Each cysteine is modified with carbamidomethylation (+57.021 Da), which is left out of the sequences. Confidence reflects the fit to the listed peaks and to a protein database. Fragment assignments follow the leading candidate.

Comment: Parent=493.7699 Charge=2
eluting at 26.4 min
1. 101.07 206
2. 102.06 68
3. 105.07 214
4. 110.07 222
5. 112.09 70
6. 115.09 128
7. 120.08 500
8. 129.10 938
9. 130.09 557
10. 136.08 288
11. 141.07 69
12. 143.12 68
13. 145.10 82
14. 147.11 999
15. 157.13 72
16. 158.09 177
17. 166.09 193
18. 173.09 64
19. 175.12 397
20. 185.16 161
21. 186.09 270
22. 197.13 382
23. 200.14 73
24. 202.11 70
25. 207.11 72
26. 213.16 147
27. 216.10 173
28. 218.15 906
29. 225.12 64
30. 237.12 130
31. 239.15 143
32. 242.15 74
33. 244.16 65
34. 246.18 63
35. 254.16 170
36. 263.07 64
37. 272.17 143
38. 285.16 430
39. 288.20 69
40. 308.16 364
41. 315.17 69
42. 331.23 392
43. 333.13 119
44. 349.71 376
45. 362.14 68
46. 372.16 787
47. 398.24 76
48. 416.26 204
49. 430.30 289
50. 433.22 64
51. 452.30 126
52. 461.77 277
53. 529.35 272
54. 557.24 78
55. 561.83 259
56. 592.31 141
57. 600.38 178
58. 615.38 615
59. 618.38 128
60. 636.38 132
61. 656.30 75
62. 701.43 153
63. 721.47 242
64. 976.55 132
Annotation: y1 (147.11); y2 (218.15); y3 (331.23); y4 (430.30); y6 (615.38); b2 (225.12); b3 (372.16); b5 (557.24); b6 (656.30); y1-18 (129.10); y1-17 (130.09); y2-18 (200.14); b2-18 (207.11); b3-64 (308.16); b6-64 (592.31); a2 (197.13); parent-64^2 (461.77); int GQV (285.16); int M[+15.9949]GQ (333.13); int GQVL (398.24); imm Q (101.07)
Best match: [-17.0265]-QLM[+15.9949]GQVLAK
Est. probability: 0.99
PTMs: cyclisation to pyroglutamate on the N-terminus and oxidation on M3
Molecular formula: C43H75N11O13S
Protein: Myb-binding protein 1A (MYBBP1A, Q9BQG0)
Residues: 1054-1062
Species: Homo sapiens
Order not fixed by the main ion series: Q1-L2, G4-Q5

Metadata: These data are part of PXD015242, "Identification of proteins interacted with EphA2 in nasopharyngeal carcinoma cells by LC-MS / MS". The biological source of the sample is Homo sapiens. The sample: strain: 5-8F nasopharyngeal carcinoma cell line; material: cell lysate; health: nasopharyngeal carcinoma; extract: anti-EphA2 co-immunoprecipitate, SDS-PAGE in-gel tryptic digest. For digestion, trypsin was used. Spectra were recorded on Q Exactive using HCD fragmentation.